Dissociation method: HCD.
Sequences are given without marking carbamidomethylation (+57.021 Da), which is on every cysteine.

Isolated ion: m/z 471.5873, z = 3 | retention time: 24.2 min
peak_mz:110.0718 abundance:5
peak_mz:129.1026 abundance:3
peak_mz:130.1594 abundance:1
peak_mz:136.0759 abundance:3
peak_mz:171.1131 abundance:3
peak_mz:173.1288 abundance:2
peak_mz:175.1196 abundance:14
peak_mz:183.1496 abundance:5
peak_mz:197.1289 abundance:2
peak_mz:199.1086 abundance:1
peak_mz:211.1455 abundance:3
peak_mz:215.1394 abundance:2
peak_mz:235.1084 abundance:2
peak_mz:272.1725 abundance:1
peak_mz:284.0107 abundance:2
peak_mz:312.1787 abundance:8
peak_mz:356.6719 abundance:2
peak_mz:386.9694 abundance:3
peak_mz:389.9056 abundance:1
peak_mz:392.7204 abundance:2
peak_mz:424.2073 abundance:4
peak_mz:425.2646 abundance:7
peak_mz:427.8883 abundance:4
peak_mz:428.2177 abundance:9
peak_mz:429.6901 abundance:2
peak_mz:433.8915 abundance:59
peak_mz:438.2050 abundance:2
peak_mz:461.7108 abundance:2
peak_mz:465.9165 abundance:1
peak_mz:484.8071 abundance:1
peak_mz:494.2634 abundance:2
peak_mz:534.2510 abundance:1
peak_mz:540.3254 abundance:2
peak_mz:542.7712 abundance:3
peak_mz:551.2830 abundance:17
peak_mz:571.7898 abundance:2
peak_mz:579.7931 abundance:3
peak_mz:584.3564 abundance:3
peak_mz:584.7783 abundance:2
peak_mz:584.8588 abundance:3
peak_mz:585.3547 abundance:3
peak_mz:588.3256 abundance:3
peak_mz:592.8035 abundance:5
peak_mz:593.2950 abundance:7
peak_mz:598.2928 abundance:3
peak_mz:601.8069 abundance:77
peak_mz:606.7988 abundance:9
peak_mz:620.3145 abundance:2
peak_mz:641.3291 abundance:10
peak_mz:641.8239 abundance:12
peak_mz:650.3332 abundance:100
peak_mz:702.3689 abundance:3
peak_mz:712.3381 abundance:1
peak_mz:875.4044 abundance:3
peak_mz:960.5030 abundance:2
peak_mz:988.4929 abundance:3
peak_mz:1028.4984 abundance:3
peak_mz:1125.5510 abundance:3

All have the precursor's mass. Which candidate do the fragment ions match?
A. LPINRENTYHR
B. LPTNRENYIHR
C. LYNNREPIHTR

Candidate B, LPTNRENYIHR. Matched fragment ions of the b and y series: 6 for A, 11 for B and 3 for C.

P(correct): 0.99
Ions assigned:
y(1): 175.1196
y(2): 312.1787
y(3): 425.2646
y(4): 588.3256
y(5): 702.3689
y(7)²⁺: 494.2634
y(9)²⁺: 601.8069
y(10)²⁺: 650.3332
y(10)³⁺: 433.8915
b(2): 211.1455
b(8): 988.4929
b(9)²⁺: 551.2830
y(9)-H2O²⁺: 592.8035
y(9)-NH3²⁺: 593.2950
y(10)-H2O²⁺: 641.3291
y(10)-NH3²⁺: 641.8239
b(9)-NH3²⁺: 542.7712
a(2): 183.1496
parent-NH3³⁺: 465.9165
PT-CO internal: 171.1131
PT internal: 199.1086
PTNRE internal: 598.2928
PTNREN internal: 712.3381
immonium H: 110.0718
immonium Y: 136.0759